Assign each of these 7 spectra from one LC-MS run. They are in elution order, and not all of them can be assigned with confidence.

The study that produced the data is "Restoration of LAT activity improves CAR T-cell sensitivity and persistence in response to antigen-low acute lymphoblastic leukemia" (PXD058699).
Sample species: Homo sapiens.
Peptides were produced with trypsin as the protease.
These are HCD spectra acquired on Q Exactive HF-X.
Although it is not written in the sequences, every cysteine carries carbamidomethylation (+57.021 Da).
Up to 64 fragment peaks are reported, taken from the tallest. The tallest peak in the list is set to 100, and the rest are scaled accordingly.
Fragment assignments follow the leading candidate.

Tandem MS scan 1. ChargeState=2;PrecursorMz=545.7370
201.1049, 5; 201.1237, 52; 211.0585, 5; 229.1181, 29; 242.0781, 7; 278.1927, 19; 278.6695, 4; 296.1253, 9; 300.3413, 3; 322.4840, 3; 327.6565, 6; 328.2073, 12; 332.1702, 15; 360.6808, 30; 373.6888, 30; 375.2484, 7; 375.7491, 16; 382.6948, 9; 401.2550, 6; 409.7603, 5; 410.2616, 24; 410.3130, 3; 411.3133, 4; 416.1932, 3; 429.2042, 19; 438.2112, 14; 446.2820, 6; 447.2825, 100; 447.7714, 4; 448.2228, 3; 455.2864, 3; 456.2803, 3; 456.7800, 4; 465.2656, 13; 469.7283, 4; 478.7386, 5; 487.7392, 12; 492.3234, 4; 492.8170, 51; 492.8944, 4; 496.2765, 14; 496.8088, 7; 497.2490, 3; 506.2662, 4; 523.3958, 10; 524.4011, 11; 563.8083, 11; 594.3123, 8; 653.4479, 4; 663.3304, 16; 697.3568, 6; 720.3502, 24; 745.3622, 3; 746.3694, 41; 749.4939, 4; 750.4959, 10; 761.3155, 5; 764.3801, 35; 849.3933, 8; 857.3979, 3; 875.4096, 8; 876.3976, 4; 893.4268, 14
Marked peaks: y2+ +FR[+6.0201] = 328.2073; y3+ +H = 465.2656; y4+ +E = 594.3123; b2+ +VE = 229.1181; y5-H3PO4+ = 663.3304; y5-H3PO4++ = 332.1702; y6-H3PO4+ = 764.3801; y6-H3PO4++ = 382.6948; y7-H3PO4+ = 893.4268; a2+ = 201.1237
ID: VETS[+79.9663]EHFR[+6.0201]
How sure: 99%
Elemental formula: C37[13C]6H66N13O18P
Calculated mass: 1089.4588 Da
Mass error: +0.6 ppm
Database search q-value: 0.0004
Source protein: Lamina-associated polypeptide 2, isoforms beta/gamma (TMPO, P42167)

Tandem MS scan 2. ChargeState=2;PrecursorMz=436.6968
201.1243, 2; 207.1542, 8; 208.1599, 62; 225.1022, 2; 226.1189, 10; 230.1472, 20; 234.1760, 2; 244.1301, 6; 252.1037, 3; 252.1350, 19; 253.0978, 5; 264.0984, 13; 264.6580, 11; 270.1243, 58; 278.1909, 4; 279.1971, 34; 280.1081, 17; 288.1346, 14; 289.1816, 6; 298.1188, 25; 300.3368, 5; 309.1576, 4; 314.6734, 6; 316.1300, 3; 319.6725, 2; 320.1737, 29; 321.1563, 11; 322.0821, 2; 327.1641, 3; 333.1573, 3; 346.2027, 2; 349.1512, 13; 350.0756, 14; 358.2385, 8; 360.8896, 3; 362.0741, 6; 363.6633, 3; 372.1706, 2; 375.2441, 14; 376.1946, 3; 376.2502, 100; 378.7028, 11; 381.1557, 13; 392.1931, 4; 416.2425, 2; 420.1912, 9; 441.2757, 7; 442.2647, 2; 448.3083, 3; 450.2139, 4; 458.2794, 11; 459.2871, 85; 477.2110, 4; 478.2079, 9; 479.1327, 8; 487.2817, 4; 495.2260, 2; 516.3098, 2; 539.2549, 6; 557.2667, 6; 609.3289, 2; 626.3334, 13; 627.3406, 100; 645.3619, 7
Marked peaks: y2+ +GK[+4.0251] = 208.1599; y3+ +A = 279.1971; y4+ +P = 376.2502; y5+ +T[+79.9663] = 557.2667; b2+ +EW = 316.1300; y4-H2O+ = 358.2385; y5-H3PO4+ = 459.2871; y5-H2O+ = 539.2549; y5-H3PO4++ = 230.1472; y6-H3PO4+ = 645.3619; y6-NH3++ = 363.6633; b2-H2O+ = 298.1188; b3-H2O+ = 479.1327; a2+ = 288.1346; int. PAG = 226.1189
ID: EWT[+79.9663]PAGK[+4.0251]
How sure: 99%
Elemental formula: C36H50[2H]4N9O14P
Calculated mass: 871.3779 Da
Mass error: +1.3 ppm
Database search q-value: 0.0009
Source protein: AP-3 complex subunit beta-1 (AP3B1, O00203)

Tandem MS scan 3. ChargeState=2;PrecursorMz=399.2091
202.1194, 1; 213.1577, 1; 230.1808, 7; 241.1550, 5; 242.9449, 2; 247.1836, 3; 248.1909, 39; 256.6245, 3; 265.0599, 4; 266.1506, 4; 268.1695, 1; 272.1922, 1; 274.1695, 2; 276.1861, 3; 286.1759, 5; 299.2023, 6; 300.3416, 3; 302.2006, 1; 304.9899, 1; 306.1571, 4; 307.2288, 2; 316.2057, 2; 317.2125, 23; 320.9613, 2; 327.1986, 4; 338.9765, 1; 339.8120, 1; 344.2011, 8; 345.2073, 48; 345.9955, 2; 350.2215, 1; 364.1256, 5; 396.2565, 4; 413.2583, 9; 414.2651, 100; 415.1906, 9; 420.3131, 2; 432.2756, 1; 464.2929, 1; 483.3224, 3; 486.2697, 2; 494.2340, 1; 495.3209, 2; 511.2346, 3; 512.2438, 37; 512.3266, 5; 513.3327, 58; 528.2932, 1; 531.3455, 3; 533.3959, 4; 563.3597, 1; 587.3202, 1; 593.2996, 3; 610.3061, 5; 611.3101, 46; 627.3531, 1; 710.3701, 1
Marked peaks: y2+ +PK[+4.0251] = 248.1909; y3+ +S[+79.9663] = 415.1906; y4+ +P = 512.2438; y4++ = 256.6245; b3+ +TLA = 286.1759; y2-H2O+ = 230.1808; y3-H3PO4+ = 317.2125; y4-H3PO4+ = 414.2651; y4-H2O+ = 494.2340; b3-H2O+ = 268.1695; p-H3PO4++ = 350.2215; int. PS[+79.9663] = 265.0599
ID: TLAPS[+79.9663]PK[+4.0251]
How sure: 90%
Elemental formula: C32H53[2H]4N8O13P
Calculated mass: 796.4034 Da
Mass error: +0.3 ppm
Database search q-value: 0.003
Source protein: Mitotic checkpoint serine/threonine-protein kinase BUB1 (BUB1, O43683)

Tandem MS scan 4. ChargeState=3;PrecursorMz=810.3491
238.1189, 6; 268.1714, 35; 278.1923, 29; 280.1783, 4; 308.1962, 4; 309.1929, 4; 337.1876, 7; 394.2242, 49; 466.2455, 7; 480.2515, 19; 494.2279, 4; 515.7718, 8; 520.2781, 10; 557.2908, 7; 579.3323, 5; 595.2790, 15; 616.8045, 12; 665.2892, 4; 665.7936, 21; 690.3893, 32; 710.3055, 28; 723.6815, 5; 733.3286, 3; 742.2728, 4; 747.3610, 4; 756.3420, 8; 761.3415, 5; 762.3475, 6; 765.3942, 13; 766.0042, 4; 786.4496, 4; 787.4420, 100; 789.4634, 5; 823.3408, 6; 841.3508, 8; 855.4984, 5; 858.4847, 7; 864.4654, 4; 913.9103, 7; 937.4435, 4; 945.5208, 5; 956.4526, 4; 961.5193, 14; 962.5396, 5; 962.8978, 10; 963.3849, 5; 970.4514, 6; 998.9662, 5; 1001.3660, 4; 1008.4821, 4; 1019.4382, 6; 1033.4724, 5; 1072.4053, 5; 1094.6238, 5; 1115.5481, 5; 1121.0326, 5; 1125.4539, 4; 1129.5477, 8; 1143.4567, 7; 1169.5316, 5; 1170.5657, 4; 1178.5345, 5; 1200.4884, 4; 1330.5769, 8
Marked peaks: y2+ +EK[+4.0251] = 280.1783; y4+ +GE = 466.2455; y5+ +I = 579.3323; y7+ +GE = 765.3942; y8+ +V = 864.4654; y9+ +P = 961.5193; b6+ = 742.2728; b7+ +V = 841.3508; b8+ +C = 1001.3660; b9+ +A = 1072.4053; b10+ +A = 1143.4567; b11+ +G = 1200.4884; y10-H3PO4++ = 515.7718; b7-H2O+ = 823.3408; b10-H2O+ = 1125.4539
ID: EMEHNTVCAAGTS[+79.9663]PVGEIGEEK[+4.0251]
How sure: 85%
Close rivals: something unlisted 15%
Elemental formula: C95H150[2H]4N27O41PS2
Calculated mass: 2428.0226 Da
Mass error: +1.2 ppm
Source protein: Protein SON (SON, P18583)

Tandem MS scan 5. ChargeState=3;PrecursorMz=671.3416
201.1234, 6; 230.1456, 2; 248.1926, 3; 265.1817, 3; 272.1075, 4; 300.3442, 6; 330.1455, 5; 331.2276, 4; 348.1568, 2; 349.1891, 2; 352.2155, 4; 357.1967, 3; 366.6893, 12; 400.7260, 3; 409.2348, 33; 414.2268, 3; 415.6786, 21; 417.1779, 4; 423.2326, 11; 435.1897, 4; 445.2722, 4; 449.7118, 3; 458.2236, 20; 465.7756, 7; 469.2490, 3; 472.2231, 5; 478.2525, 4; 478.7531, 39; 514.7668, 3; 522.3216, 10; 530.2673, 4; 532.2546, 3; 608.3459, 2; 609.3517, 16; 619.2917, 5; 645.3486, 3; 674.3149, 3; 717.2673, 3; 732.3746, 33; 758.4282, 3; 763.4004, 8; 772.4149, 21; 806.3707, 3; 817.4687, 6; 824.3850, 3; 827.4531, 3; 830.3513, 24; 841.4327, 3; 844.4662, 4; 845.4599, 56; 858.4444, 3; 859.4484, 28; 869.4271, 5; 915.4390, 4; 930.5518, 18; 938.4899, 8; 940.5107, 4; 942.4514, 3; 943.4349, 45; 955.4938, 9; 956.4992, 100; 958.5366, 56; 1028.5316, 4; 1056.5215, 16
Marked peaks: y2+ +NK[+4.0251] = 265.1817; y3+ +S = 352.2155; y4+ +G = 409.2348; y5+ +L = 522.3216; y6+ +S = 609.3517; y7+ +Y = 772.4149; y8+ +S = 859.4484; y9+ +P = 956.4992; y9++ = 478.7531; b2+ +LS = 201.1234; b7+ = 830.3513; b7++ = 415.6786; b8+ +L = 943.4349; b8++ = 472.2231; b9+ +I = 1056.5215; y8-H2O+ = 841.4327; y9-H2O+ = 938.4899; y15-NH3++ = 869.4271; b7-H3PO4+ = 732.3746; b7-H3PO4++ = 366.6893; b8-H3PO4+ = 845.4599; b8-H3PO4++ = 423.2326; b9-H3PO4+ = 958.5366; a8+ = 915.4390; a9+ = 1028.5316; int. PSY-H2O = 330.1455; int. PSY = 348.1568; int. PSYS = 435.1897
ID: LSGS[+79.9663]R[+6.0201]QDLIPSYSLGSNK[+4.0251]
How sure: 80%
Close rivals: LS[+79.9663]GSR[+6.0201]QDLIPSYSLGSNK[+4.0251] 20%
Source protein: Kinesin-like protein KIF13B (KIF13B, Q9NQT8)

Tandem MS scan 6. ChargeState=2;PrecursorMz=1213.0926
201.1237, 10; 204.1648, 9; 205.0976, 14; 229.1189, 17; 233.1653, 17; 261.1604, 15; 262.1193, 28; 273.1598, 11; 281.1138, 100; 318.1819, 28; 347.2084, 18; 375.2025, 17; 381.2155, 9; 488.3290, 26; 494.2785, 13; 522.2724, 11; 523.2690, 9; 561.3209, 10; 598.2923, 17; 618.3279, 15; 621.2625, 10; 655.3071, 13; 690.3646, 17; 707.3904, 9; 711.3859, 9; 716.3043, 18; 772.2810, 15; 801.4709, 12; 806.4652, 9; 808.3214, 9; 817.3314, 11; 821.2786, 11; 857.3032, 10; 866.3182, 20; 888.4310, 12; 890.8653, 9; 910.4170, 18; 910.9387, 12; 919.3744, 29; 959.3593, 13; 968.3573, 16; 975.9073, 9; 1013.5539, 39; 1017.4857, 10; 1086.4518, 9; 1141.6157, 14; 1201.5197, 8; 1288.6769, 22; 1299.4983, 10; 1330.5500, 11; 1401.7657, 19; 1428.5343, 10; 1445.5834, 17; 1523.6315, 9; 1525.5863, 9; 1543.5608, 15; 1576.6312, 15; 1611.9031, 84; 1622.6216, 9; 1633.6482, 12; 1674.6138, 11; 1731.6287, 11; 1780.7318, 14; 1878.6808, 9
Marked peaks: y4+ = 488.3290; y7+ +QNA = 801.4709; y9+ +PD = 1013.5539; y10+ +Q = 1141.6157; y11+ +F = 1288.6769; y12+ +L = 1401.7657; y14+ +PL = 1611.9031; y14++ = 806.4652; b7-H3PO4+ = 716.3043; int. PSPV = 381.2155
ID: S[+79.9663]VS[+79.9663]PSPVPLLFQPDQNAPPIR[+6.0201]
How sure: 35%
Close rivals: S[+79.9663]VSPS[+79.9663]PVPLLFQPDQNAPPIR[+6.0201] 35%; SVS[+79.9663]PS[+79.9663]PVPLLFQPDQNAPPIR[+6.0201] 20%

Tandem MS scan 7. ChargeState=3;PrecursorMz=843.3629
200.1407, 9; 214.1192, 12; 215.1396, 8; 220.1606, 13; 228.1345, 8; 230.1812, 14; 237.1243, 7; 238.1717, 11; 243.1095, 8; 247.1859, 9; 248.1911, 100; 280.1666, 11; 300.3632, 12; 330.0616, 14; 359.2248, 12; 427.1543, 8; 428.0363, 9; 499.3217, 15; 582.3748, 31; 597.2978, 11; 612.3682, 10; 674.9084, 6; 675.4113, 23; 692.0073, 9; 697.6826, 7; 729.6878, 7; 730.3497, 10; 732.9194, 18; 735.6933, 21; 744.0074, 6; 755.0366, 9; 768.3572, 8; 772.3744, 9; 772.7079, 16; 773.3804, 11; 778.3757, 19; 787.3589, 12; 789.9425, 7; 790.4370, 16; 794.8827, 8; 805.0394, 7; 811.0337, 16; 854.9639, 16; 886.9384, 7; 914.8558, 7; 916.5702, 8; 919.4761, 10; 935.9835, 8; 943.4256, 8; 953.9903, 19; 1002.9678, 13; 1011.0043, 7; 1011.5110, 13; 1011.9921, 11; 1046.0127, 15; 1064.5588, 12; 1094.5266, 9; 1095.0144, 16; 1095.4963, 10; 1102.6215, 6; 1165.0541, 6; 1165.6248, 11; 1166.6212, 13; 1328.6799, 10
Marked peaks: y2+ +PK[+4.0251] = 248.1911; y10++ = 582.3748; y12++ +AN = 674.9084; y14++ +DD = 789.9425; b3+ +AGN = 243.1095; y2-H2O+ = 230.1812; y3-H2O+ = 359.2248; y18-H3PO4++ = 1011.0043; b5-H3PO4+ = 427.1543; y18-H3PO4++ isotope = 1011.5110
ID: AGNS[+79.9663]DS[+79.9663]EEDDANGR[+6.0201]VELILEPK[+4.0251]
How sure: 90%
Elemental formula: C90[13C]6H154[2H]4N28O47P2
Calculated mass: 2527.0762 Da
Mass error: -3.7 ppm
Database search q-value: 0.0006